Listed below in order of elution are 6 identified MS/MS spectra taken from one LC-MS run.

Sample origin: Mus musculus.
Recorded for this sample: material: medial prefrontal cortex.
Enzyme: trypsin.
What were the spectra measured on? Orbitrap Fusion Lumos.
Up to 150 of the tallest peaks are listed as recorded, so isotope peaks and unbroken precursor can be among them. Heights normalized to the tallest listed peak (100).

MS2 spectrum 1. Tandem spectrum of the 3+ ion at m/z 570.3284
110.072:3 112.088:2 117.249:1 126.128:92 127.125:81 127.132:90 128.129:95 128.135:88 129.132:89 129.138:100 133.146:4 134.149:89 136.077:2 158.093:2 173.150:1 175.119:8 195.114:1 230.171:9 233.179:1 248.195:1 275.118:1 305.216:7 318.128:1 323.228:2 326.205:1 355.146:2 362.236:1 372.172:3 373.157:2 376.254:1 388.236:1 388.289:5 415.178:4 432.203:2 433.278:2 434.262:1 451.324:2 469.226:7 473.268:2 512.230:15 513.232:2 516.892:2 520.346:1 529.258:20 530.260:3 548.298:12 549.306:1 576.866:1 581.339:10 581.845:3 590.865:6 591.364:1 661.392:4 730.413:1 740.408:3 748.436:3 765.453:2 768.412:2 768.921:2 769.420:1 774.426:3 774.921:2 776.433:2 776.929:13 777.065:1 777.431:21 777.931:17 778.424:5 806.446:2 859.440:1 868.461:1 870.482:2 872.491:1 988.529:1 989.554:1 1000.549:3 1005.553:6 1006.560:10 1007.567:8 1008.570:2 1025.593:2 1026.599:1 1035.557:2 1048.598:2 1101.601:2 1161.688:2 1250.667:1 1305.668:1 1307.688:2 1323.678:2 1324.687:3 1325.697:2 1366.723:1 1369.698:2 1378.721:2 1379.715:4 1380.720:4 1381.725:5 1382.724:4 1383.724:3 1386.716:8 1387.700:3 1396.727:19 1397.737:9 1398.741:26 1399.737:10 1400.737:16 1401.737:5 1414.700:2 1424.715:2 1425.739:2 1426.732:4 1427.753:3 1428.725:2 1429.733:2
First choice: [TMTpro]-GADLSK[TMTpro]PPC[Carbamidomethyl]R
Estimated confidence: secure, 99%
PTMs: a TMTpro tag on the N-terminus, a TMTpro tag on K6 and carbamidomethylation on C9
Share of listed intensity explained: 72%
Annotation:
y1 175.119
y3 432.203
y4 529.258
y6 1048.598
y7 1161.688
y7 2+ 581.339
b1 362.236
b2 433.278
b3 548.298
b4 661.392
b6 2+ 590.865
y1-NH3 158.093
y2-NH3 318.128
y3-NH3 415.178
y4-NH3 512.230
b5-H2O 730.413
PPC[Carbamidomethyl] internal 355.146
imm(R-NH3) 112.088
intact tag 305.216
reporter ion 126.128
reporter ion 127.125
reporter ion 127.132
reporter ion 128.129
reporter ion 128.135
reporter ion 129.132
reporter ion 129.138
reporter ion 133.146
reporter ion 134.149
y4-NH3 isotope 513.232
y4 isotope 530.260
b3 isotope 549.306
y7 2+ isotope 581.845
b6 2+ isotope 591.364

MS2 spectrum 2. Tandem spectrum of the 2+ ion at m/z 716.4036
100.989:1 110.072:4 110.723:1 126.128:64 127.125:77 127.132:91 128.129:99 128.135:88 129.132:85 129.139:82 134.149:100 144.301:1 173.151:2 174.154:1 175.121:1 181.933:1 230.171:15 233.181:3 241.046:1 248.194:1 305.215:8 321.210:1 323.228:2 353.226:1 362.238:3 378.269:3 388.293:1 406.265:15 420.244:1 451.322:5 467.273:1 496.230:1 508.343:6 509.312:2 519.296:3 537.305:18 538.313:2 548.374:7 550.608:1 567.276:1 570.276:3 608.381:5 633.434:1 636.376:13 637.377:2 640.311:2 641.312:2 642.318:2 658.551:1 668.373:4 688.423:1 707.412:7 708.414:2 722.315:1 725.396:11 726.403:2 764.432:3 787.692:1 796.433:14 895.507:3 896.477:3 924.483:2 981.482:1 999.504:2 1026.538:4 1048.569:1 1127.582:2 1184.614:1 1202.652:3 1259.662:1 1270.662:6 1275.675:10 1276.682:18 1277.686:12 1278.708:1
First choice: [TMTpro]-TMVAGC[Carbamidomethyl]GK[TMTpro]
Estimated confidence: secure, 99%
PTMs: a TMTpro tag on the N-terminus, carbamidomethylation on C6 and a TMTpro tag on K8
Share of listed intensity explained: 86%
Annotation:
y1 451.322
y2 508.343
y3 668.373
y4 725.396
y5 796.433
y6 895.507
y7 1026.538
b1 406.265
b2 537.305
b3 636.376
b4 707.412
b5 764.432
b7 981.482
b2-H2O 519.296
a1 378.269
a2 509.312
a3 608.381
intact tag 305.215
reporter ion 126.128
reporter ion 127.125
reporter ion 127.132
reporter ion 128.129
reporter ion 128.135
reporter ion 129.132
reporter ion 129.139
reporter ion 134.149
b2 isotope 538.313
b3 isotope 637.377
b4 isotope 708.414
y4 isotope 726.403

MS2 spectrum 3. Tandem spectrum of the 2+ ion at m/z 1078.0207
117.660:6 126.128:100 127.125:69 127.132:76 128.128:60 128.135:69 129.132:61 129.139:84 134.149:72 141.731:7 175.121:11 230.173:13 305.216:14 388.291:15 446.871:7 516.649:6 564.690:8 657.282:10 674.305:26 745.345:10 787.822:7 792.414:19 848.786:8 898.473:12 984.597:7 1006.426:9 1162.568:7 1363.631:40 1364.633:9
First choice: [Acetyl]-SDDK[TMTpro]PFLC[Carbamidomethyl]TAPGC[Carbamidomethyl]GQR
Estimated confidence: probable, 90%
PTMs: acetylation on the N-terminus, a TMTpro tag on K4, carbamidomethylation on C8 and carbamidomethylation on C13
Share of listed intensity explained: 89%
Annotation:
y1 175.121
y6 674.305
y7 745.345
y9 1006.426
y12 1363.631
y13 2+ 898.473
b4 792.414
y6-NH3 657.282
intact tag 305.216
reporter ion 126.128
reporter ion 127.125
reporter ion 127.132
reporter ion 128.128
reporter ion 128.135
reporter ion 129.132
reporter ion 129.139
reporter ion 134.149
y12 isotope 1364.633

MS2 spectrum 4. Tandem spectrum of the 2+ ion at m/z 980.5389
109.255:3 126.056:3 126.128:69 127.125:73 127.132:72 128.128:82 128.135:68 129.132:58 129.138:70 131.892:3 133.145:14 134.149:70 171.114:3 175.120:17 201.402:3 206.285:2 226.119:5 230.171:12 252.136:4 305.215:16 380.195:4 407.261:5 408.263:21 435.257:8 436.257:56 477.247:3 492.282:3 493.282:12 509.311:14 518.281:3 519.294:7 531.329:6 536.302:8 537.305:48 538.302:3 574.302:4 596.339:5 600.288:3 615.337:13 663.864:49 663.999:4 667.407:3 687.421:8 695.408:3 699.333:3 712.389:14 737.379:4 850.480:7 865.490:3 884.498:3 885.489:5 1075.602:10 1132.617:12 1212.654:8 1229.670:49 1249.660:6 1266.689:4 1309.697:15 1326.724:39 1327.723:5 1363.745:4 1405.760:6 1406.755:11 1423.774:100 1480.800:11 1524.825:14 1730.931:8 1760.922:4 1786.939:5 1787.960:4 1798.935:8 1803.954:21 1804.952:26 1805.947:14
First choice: [TMTpro]-MTPPPGPQYGVGSVLR
Estimated confidence: secure, 99%
PTMs: a TMTpro tag on the N-terminus
Share of listed intensity explained: 84%
Annotation:
y1 175.120
y5 531.329
y7 687.421
y8 850.480
y10 1075.602
y11 1132.617
y12 1229.670
y12 2+ 615.337
y13 1326.724
y13 2+ 663.864
y14 1423.774
y14 2+ 712.389
y15 1524.825
b1 436.257
b2 537.305
b6 885.489
y12-NH3 1212.654
y13-NH3 1309.697
y14-H2O 1405.760
y14-NH3 1406.755
b2-H2O 519.294
a1 408.263
a2 509.311
PQ internal 226.119
PPG internal 252.136
PGPQ internal 380.195
PPGPQ internal 477.247
PPPGPQ internal 574.302
intact tag 305.215
reporter ion 126.128
reporter ion 127.125
reporter ion 127.132
reporter ion 128.128
reporter ion 128.135
reporter ion 129.132
reporter ion 129.138
reporter ion 133.145
reporter ion 134.149
y13 isotope 1327.723

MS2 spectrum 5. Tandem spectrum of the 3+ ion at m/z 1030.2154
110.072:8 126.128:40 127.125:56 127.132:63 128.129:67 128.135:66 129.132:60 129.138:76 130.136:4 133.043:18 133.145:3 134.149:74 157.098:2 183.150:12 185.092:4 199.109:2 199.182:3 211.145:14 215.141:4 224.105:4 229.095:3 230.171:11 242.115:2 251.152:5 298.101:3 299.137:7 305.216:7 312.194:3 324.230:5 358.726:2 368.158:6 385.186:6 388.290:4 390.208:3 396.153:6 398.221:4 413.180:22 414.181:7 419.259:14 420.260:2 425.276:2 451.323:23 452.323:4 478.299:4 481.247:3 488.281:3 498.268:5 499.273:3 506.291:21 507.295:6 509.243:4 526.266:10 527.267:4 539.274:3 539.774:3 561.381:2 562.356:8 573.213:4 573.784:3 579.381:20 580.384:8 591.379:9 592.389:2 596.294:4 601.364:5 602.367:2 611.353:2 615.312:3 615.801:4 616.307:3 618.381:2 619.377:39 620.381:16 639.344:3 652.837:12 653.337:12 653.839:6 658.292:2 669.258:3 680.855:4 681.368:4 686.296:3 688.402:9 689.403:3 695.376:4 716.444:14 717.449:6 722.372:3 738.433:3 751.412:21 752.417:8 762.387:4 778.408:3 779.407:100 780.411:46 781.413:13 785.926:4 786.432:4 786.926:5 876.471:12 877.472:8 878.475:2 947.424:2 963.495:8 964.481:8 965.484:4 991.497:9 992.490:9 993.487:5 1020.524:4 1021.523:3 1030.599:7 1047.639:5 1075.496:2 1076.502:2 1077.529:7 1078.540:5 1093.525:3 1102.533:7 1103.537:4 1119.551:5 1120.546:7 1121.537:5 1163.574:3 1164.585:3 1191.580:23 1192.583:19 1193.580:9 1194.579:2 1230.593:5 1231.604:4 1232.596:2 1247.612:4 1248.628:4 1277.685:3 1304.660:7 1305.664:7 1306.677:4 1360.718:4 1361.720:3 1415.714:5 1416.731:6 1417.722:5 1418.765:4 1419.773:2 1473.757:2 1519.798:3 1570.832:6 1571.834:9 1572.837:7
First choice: [TMTpro]-NSLC[Carbamidomethyl]PSGGNILTPLLQQDC[Carbamidomethyl]HQK[TMTpro]
Estimated confidence: secure, 99%
PTMs: a TMTpro tag on the N-terminus, carbamidomethylation on C4, carbamidomethylation on C19 and a TMTpro tag on K22
Share of listed intensity explained: 83%
Annotation:
y1 451.323
y2 579.381
y3 716.444
y3 2+ 358.726
y5 991.497
y6 1119.551
y7 1247.612
y8 1360.718
y8 2+ 680.855
y10 1570.832
y10 2+ 785.926
b1 419.259
b2 506.291
b3 619.377
b4 779.407
b5 876.471
b6 963.495
b7 1020.524
b8 1077.529
b9 1191.580
b10 1304.660
y2-NH3 562.356
y6-NH3 1102.533
y7-NH3 1230.593
y7-H2O 2+ 615.312
y7-NH3 2+ 615.801
b2-H2O 488.281
b3-H2O 601.364
b4-NH3 762.387
a2 478.299
a3 591.379
a4 751.412
PS-CO internal 157.098
PL-CO internal 183.150
PS internal 185.092
TP internal 199.109
PL internal 211.145
LT internal 215.141
PSG-H2O internal 224.105
GGN internal 229.095
PSG internal 242.115
PSGG internal 299.137
LTP internal 312.194
PLL internal 324.230
PSGGN internal 413.180
ILTP internal 425.276
PSGGNI internal 526.266
PLLQQD internal 695.376
imm(H) 110.072
imm(C(cam)) 133.043
intact tag 305.216
reporter ion 126.128
reporter ion 127.125
reporter ion 127.132
reporter ion 128.129
reporter ion 128.135
reporter ion 129.132
reporter ion 129.138
reporter ion 130.136
reporter ion 133.145
reporter ion 134.149
PSGGN internal isotope 414.181
b1 isotope 420.260
y1 isotope 452.323
b2 isotope 507.295
PSGGNI internal isotope 527.267
y2 isotope 580.384
b3-H2O isotope 602.367
y7-NH3 2+ isotope 616.307
b3 isotope 620.381
y3 isotope 717.449
a4 isotope 752.417
b4 isotope 780.411
b4 2nd isotope 781.413
y10 2+ isotope 786.432
b5 isotope 877.472
b5 2nd isotope 878.475
b7 isotope 1021.523
b8 isotope 1078.540
y6-NH3 isotope 1103.537
y6 isotope 1120.546
b9 isotope 1192.583
b9 2nd isotope 1193.580
b9 3rd isotope 1194.579
y7-NH3 isotope 1231.604
y7-NH3 2nd isotope 1232.596
b10 isotope 1305.664
b10 2nd isotope 1306.677
y8 isotope 1361.720
y10 isotope 1571.834
y10 2nd isotope 1572.837

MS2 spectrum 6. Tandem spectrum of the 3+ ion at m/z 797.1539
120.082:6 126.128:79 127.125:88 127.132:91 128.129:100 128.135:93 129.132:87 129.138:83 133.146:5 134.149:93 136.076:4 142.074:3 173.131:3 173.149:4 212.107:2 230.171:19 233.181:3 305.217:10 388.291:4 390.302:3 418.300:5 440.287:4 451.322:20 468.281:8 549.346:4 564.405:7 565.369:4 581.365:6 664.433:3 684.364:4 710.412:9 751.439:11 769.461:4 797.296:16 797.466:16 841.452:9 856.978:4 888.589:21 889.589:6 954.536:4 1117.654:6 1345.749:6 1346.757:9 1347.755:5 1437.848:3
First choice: [TMTpro]-YLEMLK[TMTpro]DPNIIK[TMTpro]
Estimated confidence: secure, 99%
PTMs: a TMTpro tag on the N-terminus, a TMTpro tag on K6 and a TMTpro tag on K12
Share of listed intensity explained: 87%
Annotation:
y1 451.322
y2 564.405
y5 888.589
b1 468.281
b2 581.365
b3 710.412
b4 841.452
b5 954.536
b7 2+ 751.439
b9 2+ 856.978
a1 440.287
imm(Y) 136.076
intact tag 305.217
reporter ion 126.128
reporter ion 127.125
reporter ion 127.132
reporter ion 128.129
reporter ion 128.135
reporter ion 129.132
reporter ion 129.138
reporter ion 133.146
reporter ion 134.149
y5 isotope 889.589